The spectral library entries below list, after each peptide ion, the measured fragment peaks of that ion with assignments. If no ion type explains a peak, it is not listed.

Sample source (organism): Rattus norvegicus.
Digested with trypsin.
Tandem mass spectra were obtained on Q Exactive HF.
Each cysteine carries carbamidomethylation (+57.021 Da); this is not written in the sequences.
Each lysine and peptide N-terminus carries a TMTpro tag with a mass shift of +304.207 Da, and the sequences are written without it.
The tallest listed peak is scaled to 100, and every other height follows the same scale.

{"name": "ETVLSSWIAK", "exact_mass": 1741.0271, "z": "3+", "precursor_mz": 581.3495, "data": [[159.092, 100, "imm. W"], [246.124, 5, "internal SW-CO"], [274.119, 6, "internal SW"], [305.214, 7, "cleaved tag"], [434.257, 10, "b1"], [451.320, 51, "y1"], [517.294, 4, "b2-H2O"], [522.357, 96, "y2"], [535.305, 26, "b2"], [606.378, 7, "a3"], [616.362, 9, "b3-H2O"], [634.373, 82, "b3"], [635.441, 40, "y3"], [719.463, 3, "a4"], [747.457, 45, "b4"], [816.478, 26, "b5-H2O"], [821.521, 5, "y4"], [834.489, 28, "b5"], [893.526, 5, "a6"], [903.510, 66, "b6-H2O"], [921.521, 36, "b6"], [1079.603, 4, "a7"], [1089.590, 12, "b7-H2O"], [1107.599, 3, "b7"]]}
How sure: 99%

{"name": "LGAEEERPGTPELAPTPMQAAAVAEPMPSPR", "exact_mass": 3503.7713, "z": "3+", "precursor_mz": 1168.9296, "data": [[255.145, 2, "y2-NH3"], [357.159, 1, "internal PMQ"], [390.303, 1, "a1"], [418.298, 3, "b1"], [439.230, 1, "y4-NH3"], [456.256, 2, "y4"], [675.400, 1, "b4"], [684.349, 12, "y6"], [804.442, 2, "b5"], [813.392, 2, "y7"], [884.429, 5, "y8"], [933.483, 1, "b6"], [983.497, 3, "y9"], [1054.533, 4, "y10"], [1072.559, 1, "b7-NH3"], [1089.587, 2, "b7"], [1125.572, 5, "y11"], [1155.090, 2, "b19++"], [1196.609, 4, "y12"], [1324.670, 3, "y13"], [1344.707, 1, "b10"], [1455.707, 1, "y14"], [1552.760, 8, "y15"], [1570.803, 5, "b12"], [1655.895, 1, "a13"], [1683.887, 5, "b13"], [1726.928, 3, "a14"], [1750.861, 6, "y17"], [1754.924, 12, "b14"], [1821.900, 1, "y18"], [1851.976, 1, "b15"], [1925.030, 2, "a16"], [1934.986, 1, "y19"], [1935.013, 1, "b16-H2O"], [1953.025, 7, "b16"], [2181.119, 2, "b18"], [2380.211, 4, "b20"], [2451.251, 3, "b21"], [2522.288, 4, "b22"], [2572.300, 4, "y25"], [2621.356, 2, "b23"], [2692.394, 2, "b24"], [2701.342, 6, "y26"], [2821.438, 3, "b25"], [2830.381, 3, "y27"], [2959.427, 1, "y28"], [3030.466, 1, "y29"], [3087.486, 8, "y30"], [3504.771, 100, "prec"]]}
How sure: 99%

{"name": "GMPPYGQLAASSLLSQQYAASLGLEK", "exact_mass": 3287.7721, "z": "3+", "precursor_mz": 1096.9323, "data": [[136.076, 4, "imm. Y"], [257.124, 4, "internal QQ"], [305.214, 8, "cleaved tag"], [344.157, 4, "internal SQQ"], [362.236, 5, "b1"], [451.320, 39, "y1"], [465.281, 6, "a2"], [493.276, 57, "b2"], [543.256, 14, "internal PPYGQ"], [580.362, 26, "y2"], [590.330, 6, "b3"], [656.338, 4, "internal PPYGQL"], [687.381, 11, "b4"], [693.446, 16, "y3"], [750.468, 77, "y4"], [850.445, 30, "b5"], [863.551, 26, "y5"], [907.464, 21, "b6"], [950.584, 39, "y6"], [1021.621, 25, "y7"], [1035.526, 71, "b7"], [1092.659, 24, "y8"], [1148.609, 100, "b8"], [1219.646, 89, "b9"], [1255.724, 20, "y9"], [1290.683, 54, "b10"], [1366.751, 4, "y10-NH3"], [1377.714, 19, "b11"], [1383.782, 9, "y10"], [1446.732, 14, "b12-H2O"], [1464.741, 5, "b12"], [1559.821, 17, "b13-H2O"], [1577.828, 8, "b13"], [1598.874, 7, "y12"], [1690.916, 14, "b14"], [2034.053, 6, "b17"], [2197.121, 5, "b18"]]}
How sure: 99%